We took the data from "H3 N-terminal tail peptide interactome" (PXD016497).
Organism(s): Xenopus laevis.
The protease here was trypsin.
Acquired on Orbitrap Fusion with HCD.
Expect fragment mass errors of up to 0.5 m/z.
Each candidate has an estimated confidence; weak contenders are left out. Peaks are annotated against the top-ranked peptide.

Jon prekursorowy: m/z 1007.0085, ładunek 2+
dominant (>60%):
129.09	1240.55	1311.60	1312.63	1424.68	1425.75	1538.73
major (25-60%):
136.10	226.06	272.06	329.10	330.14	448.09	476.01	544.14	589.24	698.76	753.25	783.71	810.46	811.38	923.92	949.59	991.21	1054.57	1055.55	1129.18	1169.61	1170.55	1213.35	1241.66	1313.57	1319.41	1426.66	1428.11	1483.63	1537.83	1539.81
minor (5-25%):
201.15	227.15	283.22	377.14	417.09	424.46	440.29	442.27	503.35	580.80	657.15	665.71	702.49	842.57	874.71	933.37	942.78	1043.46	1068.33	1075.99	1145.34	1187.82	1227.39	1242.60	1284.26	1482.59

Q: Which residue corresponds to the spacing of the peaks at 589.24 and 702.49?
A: Delta = 113.25; match: leucine or isoleucine (L/I) (residue mass 113.08).

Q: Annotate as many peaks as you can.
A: y5 503.35, y7 +SY 753.25, y8 +G 810.46, y10 +ML 1054.57, y11 +D 1169.61, y12 +A 1240.55, y13 +A 1311.60, y14 +I 1424.68, y15 +I 1537.83, y19 2+ 933.37, b4 377.14, b6 +VI 589.24, b7 +I 702.49, Imm-Y 136.10, y10 isotope 1055.55, y11 isotope 1170.55, y12 isotope 1241.66

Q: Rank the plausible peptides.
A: FDGGVIIAADMLGSYGSLAR (almost certain)

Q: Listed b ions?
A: b4, b6 and b7.